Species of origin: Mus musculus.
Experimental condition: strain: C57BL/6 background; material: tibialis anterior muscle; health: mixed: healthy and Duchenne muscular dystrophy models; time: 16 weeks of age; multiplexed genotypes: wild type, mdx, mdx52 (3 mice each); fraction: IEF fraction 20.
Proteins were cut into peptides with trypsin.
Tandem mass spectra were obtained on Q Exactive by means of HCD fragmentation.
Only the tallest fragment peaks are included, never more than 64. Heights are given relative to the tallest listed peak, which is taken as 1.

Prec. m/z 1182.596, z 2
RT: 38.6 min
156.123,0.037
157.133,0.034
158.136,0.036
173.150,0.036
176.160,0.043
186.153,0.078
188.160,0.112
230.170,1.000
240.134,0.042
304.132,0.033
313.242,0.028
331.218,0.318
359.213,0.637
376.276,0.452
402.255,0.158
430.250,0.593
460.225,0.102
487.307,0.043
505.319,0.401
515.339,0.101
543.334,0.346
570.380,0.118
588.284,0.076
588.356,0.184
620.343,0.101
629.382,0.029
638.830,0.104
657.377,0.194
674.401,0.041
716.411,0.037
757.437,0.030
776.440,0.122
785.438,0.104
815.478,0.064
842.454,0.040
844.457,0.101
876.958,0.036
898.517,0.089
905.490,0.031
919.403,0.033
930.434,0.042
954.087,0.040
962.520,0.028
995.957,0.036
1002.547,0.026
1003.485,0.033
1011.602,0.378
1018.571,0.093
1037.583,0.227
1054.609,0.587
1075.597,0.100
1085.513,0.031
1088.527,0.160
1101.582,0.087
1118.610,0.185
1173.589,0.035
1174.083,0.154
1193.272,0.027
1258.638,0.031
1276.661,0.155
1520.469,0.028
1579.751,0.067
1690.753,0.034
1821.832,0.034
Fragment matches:
376.276	y1
505.319	y2
620.343	y3
776.440	y4
905.490	y5
1018.571	y6
1276.661	y8
638.830	y8^2
1579.751	y11
1821.832	y13
1003.485	y15^2
359.213	b1
430.250	b2
543.334	b3
657.377	b4
785.438	b5
842.454	b6
1088.527	b8
930.434	b14^2
487.307	y2-H2O
1258.638	y8-H2O
1690.753	y12-NH3
331.218	a1
402.255	a2
515.339	a3
629.382	a4
757.437	a5
1173.589	precursor-H2O^2
1174.083	precursor-NH3^2
230.170	tag ion
Suggested sequence: [+229.1629]-EAINQGMDEELERDEK[+229.1629]
Posterior probability: 0.99
Competing matches: none
Mods: a TMT 6/10/11-plex tag on the N-terminus and a TMT 6/10/11-plex tag on K16; Theoretical neutral mass: 2363.1680 Da; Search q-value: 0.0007; Protein's organism: Mus musculus; Measured neutral mass: 2363.177 Da; Residues the ladder does not order: M7-D8